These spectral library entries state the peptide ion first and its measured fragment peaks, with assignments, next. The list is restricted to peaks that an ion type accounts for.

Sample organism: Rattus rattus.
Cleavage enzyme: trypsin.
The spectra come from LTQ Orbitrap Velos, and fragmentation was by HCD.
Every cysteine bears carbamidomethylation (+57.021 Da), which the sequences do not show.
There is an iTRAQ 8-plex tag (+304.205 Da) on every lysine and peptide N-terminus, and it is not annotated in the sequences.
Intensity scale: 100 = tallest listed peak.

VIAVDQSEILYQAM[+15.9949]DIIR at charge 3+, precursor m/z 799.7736
m/z 101.071 height 7 ann Imm-Q; m/z 102.055 height 10 ann Imm-E; m/z 112.087 height 4 ann Imm-R-NH3; m/z 136.076 height 100 ann Imm-Y; m/z 158.092 height 7 ann y1-NH3; m/z 175.119 height 49 ann y1; m/z 271.176 height 8 ann y2-NH3; m/z 286.141 height 7 ann int. AVD;
m/z 288.204 height 9 ann y2; m/z 305.210 height 29 ann cleaved tag; m/z 376.283 height 10 ann a1; m/z 401.288 height 25 ann y3; m/z 404.278 height 78 ann b1; m/z 516.311 height 8 ann y4; m/z 517.362 height 51 ann b2; m/z 588.399 height 64 ann b3;
m/z 599.352 height 8 ann y5-CH4SO; m/z 670.389 height 21 ann y6-CH4SO; m/z 687.468 height 26 ann b4; m/z 734.386 height 7 ann y6; m/z 802.493 height 23 ann b5; m/z 930.552 height 7 ann b6; m/z 961.508 height 26 ann y8-CH4SO; m/z 999.576 height 6 ann b7-H2O;
m/z 1074.596 height 12 ann y9-CH4SO; m/z 1075.600 height 12 ann y9-CH4SO M+1; m/z 1146.630 height 9 ann b8
Match confidence: 0.99